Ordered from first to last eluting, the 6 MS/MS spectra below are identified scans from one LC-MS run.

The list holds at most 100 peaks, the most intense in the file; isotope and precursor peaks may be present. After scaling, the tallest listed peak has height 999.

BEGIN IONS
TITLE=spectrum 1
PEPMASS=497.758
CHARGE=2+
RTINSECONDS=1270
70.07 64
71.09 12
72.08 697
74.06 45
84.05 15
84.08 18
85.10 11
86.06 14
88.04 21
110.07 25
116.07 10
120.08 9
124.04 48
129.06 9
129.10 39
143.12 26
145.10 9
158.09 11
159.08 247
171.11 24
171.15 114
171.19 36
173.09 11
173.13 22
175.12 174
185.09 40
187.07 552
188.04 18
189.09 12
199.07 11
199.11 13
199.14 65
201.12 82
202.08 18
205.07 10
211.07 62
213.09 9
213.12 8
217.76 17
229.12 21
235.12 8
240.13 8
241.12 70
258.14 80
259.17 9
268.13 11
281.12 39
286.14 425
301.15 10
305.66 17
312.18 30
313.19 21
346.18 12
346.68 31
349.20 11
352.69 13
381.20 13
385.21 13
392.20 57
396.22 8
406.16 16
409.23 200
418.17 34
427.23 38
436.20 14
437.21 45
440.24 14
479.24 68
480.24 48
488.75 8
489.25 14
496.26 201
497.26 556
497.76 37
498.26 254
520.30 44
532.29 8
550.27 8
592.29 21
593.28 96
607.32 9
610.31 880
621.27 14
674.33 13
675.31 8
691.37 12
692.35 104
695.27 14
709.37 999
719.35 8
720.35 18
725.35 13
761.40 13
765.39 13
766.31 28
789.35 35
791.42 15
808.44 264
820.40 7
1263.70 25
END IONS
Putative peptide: DAVVNSPHR
ID confidence: 0.99
Elemental formula: C41H67N15O14
Cleavages seen: 7 of 8
Protein: Solute carrier family 25 member 32 (SLC25A32, Q9H2D1)
Peak annotations:
ion	m/z
y6	709.37
y5	610.31
Imm-V	72.08
b2	187.07
b3	286.14
y7	808.44
a2	159.08
y3	409.23
y1	175.12
int. VV-CO	171.15
y6-NH3	692.35
y5-NH3	593.28
a3	258.14
y4-NH3	479.24
int. VV	199.14
Imm-P	70.07
y3-NH3	392.20
int. SP	185.09
precursor²⁺	497.76
y6-NH3²⁺	346.68
y2	312.18
int. AV-CO	143.12
Imm-H	110.07
int. AV	171.11
a1	88.04
y5-H2O	592.29
int. VVN	313.19
int. NS	202.08
y5²⁺	305.66
y7-NH3	791.42
y8²⁺	440.24
precursor-NH3²⁺	489.25
b4	385.21
y6-H2O	691.37
y6-H2O²⁺	346.18
b3-H2O	268.13
y1-NH3	158.09
int. VNS	301.15
y7-NH3²⁺	396.22
int. PH	235.12
precursor-H2O²⁺	488.75
b8	820.40

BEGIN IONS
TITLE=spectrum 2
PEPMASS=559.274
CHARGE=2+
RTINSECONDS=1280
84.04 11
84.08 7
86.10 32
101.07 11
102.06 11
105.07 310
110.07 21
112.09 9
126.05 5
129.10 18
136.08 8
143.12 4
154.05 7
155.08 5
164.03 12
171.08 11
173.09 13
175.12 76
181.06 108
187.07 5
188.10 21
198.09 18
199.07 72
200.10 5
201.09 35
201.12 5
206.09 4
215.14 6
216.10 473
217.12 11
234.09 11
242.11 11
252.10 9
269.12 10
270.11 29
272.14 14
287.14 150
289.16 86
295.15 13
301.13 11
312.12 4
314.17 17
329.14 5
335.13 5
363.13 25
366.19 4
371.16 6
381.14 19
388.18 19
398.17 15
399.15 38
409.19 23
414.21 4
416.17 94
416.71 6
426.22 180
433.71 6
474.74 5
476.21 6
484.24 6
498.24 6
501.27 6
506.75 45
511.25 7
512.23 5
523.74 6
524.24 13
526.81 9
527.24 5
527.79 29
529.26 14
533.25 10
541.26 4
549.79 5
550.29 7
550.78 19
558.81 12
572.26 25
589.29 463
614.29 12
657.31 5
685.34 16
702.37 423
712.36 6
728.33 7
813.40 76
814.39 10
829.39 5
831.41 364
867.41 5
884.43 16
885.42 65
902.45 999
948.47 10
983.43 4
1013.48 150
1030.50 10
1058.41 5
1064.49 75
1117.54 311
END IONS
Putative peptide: SQAEIYHNR
ID confidence: 0.99
Elemental formula: C47H72N16O16
Cleavages seen: 8 of 8
Protein: Complex I assembly factor TIMMDC1, mitochondrial (TIMMDC1, Q9NPL8)
Peak annotations:
ion	m/z
y7	902.45
b2	216.10
y4	589.29
y5	702.37
y6	831.41
precursor	1117.54
y3	426.22
b3	287.14
y8-NH3	1013.48
b4	416.17
y2	289.16
y1	175.12
y6-H2O	813.40
b2-NH3	199.07
y7-NH3	885.42
y8-H2O²⁺	506.75
b4-NH3	399.15
int. AE	201.09
Imm-L/I	86.10
b3-NH3	270.11
y4-NH3	572.26
y3-NH3	409.19
a2	188.10
Imm-H	110.07
a4	388.18
b2-H2O	198.09
int. AEI	314.17
y7-H2O	884.43
y5-NH3	685.34
b4-H2O	398.17
b5	529.26
y2-NH3	272.14
y4²⁺	295.15
int. AE-CO	173.09
int. YH	301.13
Imm-E-H2O	84.04
Imm-E	102.06
Imm-Q	101.07
y8	1030.50
b3-H2O	269.12
Imm-R-NH3	112.09
Imm-Y	136.08
b5-H2O	511.25
a5	501.27
int. QA	200.10
b7	829.39
b5-NH3	512.23
int. QAE	329.14
int. IYH	414.21

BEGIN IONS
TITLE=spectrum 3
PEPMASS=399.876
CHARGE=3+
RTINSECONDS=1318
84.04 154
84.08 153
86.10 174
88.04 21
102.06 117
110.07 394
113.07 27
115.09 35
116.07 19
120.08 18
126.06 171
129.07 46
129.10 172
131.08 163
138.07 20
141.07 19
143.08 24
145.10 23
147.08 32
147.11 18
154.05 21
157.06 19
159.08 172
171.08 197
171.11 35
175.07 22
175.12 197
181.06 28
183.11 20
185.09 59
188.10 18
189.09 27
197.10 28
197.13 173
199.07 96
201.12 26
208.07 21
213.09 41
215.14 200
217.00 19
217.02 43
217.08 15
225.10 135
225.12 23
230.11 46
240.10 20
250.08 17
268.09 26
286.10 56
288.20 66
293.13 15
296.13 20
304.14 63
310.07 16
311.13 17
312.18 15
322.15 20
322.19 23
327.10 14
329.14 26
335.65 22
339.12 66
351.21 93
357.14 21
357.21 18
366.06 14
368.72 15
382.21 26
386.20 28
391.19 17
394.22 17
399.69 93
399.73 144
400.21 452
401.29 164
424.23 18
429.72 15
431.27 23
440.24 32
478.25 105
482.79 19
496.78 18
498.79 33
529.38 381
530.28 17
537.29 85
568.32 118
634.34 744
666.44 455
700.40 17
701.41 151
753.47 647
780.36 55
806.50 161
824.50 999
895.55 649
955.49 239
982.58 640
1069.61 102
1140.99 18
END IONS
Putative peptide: ELPSHPPQHR
ID confidence: 0.99
Elemental formula: C52H80N18O15
Cleavages seen: 8 of 9
Protein: Death-inducer obliterator 1 (DIDO1, Q9BTC0)
Peak annotations:
ion	m/z
y5	634.34
Imm-H	110.07
y8	955.49
a2	215.14
y1	175.12
Imm-L/I	86.10
Imm-E-H2O	84.04
a1	102.06
y8²⁺	478.25
y4	537.29
int. PSH-H2O	304.14
y3	440.24
y6²⁺	386.20
b2-H2O	225.12
int. PSH	322.15
y7²⁺	429.72
y2	312.18
Another precursor seems to contribute: ESSAASHKLLR [z=3] - b2 217.08, y2 288.20, y3 401.29, y4 529.38, y5 666.44, y6 753.47, y8 895.55, y9 982.58, y10 1069.61

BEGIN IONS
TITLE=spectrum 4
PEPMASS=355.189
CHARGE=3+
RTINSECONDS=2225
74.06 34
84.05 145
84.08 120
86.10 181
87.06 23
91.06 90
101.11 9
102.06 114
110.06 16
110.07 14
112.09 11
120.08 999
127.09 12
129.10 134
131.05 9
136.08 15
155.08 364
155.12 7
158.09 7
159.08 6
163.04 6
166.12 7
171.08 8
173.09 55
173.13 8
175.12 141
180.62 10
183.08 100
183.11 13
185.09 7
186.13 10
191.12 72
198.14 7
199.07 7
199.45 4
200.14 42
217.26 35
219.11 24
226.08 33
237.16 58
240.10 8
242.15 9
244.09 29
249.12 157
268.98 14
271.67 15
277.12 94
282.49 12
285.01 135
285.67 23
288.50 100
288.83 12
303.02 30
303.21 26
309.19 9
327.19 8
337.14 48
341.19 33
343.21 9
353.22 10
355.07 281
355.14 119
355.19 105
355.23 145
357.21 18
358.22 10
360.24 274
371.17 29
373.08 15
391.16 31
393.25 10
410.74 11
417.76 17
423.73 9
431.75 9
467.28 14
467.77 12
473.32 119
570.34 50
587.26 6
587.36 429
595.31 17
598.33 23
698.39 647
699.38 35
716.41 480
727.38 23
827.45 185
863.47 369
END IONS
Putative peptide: EAFENLGKR
ID confidence: 0.99
Elemental formula: C46H74N14O15
Cleavages seen: 7 of 8
Protein: Holliday junction recognition protein (HJURP, Q8NCD3)
Peak annotations:
ion	m/z
Imm-F	120.08
y6-H2O	698.39
y6	716.41
y5	587.36
y7	863.47
y3	360.24
Imm-L/I	86.10
int. FE-CO	249.12
Imm-E-H2O	84.05
y1	175.12
Imm-K-NH3	84.08
y4	473.32
a1	102.06
b2-H2O	183.08
y7³⁺	288.50
int. FE	277.12
int. AF-CO	191.12
y4²⁺	237.16
a2	173.09
y5-NH3	570.34
y6-NH3	699.38
int. EN-H2O	226.08
int. FEN	391.16
int. EN	244.09
y2	303.21
int. AF	219.11
y5-NH3²⁺	285.67
Imm-N	87.06
y7³⁺ iso1	288.83
Imm-R-NH3	112.09
int. GK	186.13
y3²⁺	180.62
y7-NH3²⁺	423.73
Imm-K	101.11
y3-NH3	343.21
y1-NH3	158.09

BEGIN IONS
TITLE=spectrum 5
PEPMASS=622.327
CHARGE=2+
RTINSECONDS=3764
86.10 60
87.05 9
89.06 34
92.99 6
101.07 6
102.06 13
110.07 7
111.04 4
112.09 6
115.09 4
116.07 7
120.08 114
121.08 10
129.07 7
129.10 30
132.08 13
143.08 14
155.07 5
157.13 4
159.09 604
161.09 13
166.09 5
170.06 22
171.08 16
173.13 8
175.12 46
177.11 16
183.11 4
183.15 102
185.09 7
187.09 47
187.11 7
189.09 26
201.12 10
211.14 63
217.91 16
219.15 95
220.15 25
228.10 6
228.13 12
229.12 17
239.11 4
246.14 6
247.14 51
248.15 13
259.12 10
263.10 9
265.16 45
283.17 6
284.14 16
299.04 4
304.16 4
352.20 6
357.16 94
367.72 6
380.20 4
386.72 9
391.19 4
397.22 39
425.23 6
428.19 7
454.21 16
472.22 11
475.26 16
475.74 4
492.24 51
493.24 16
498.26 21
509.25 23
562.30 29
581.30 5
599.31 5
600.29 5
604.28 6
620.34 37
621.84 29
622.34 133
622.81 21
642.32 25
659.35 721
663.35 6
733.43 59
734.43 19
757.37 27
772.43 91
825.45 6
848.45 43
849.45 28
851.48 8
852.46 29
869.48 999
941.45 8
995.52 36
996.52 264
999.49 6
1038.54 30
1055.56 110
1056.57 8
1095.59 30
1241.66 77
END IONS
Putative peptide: STWPLPSATQR
ID confidence: 0.99
Elemental formula: C55H86N16O17
Cleavages seen: 7 of 10
Protein: Putative protein FAM86C1P (FAM86C1P, Q9NVL1)
Peak annotations:
ion	m/z
y8	869.48
y6	659.35
Imm-W	159.09
y9	1055.56
int. PL-CO	183.15
b3-H2O	357.16
y7	772.43
int. PL	211.14
Imm-L/I	86.10
y1	175.12
int. WPL	397.22
y9-NH3	1038.54
y8-NH3	852.46
y5	562.30
b2	189.09
y6-NH3	642.32
b4-H2O	454.21
y4	475.26
int. WP	284.14
b2-H2O	171.08
a2	161.09
b4	472.22
y7²⁺	386.72
y8-H2O	851.48
int. PS	185.09
Imm-R-NH3	112.09
Imm-Q	101.07

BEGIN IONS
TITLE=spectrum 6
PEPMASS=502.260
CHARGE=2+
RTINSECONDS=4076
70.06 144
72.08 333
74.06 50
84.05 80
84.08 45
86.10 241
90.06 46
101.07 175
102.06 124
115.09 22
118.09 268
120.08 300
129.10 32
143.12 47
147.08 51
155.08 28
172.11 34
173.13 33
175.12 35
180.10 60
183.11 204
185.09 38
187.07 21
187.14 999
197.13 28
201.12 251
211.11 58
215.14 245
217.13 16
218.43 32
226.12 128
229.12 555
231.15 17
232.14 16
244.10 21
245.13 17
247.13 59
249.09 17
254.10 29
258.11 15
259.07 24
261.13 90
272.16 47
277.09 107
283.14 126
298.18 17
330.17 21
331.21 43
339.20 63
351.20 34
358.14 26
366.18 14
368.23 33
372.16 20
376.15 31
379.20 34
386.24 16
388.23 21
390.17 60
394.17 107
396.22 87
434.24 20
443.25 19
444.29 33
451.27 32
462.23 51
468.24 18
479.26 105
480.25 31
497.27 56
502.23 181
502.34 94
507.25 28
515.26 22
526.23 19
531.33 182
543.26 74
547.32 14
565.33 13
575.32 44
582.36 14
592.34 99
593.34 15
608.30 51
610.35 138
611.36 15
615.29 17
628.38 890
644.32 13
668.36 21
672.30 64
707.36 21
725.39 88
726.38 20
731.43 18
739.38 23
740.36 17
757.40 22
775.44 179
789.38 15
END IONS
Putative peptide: TLGPQLM[Oxidation]EV
ID confidence: 0.99
Elemental formula: C43H74N10O15S
Cleavages seen: 6 of 8
Protein: Transmembrane glycoprotein NMB (GPNMB, Q14956)
Peak annotations:
ion	m/z
a2	187.14
y2-H2O	229.12
Imm-V	72.08
y1	118.09
b2	215.14
Imm-L/I	86.10
Imm-Q	101.07
Imm-P	70.06
b6	610.35
int. PQ	226.12
int. GPQ	283.14
Imm-E	102.06
y3	394.17
int. M[Oxidation]E	277.09
b5-H2O	479.26
b6-H2O	592.34
int. LM[Oxidation]	261.13
y7-CH4SO	725.39
int. LGPQ	396.22
Imm-E-H2O	84.05
int. PQL	339.20
int. LM[Oxidation]E	390.17
y2	247.13
b5	497.27
a1	74.06
b3	272.16
b4-H2O	351.20
y3-H2O	376.15
b5-NH3	480.25
b2-H2O	197.13
y4	507.25
int. GP	155.08
int. M[Oxidation]E-H2O	259.07
b7-H2O	739.38
b7	757.40
y6-CH4SO	668.36
y3-CH4SO	330.17
int. LM[Oxidation]E-H2O	372.16
y4-CH4SO	443.25
int. M[Oxidation]E-CO	249.09
b7-NH3	740.36
b6 iso1	611.36
y7	789.38
a6	582.36

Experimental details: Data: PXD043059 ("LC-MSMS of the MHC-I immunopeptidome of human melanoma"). This sample is of Homo sapiens origin. Sample details: extract: MHC class I immunoprecipitated peptides. The spectra come from peptides that were not subjected to protease digestion. MS instrument: orbitrap.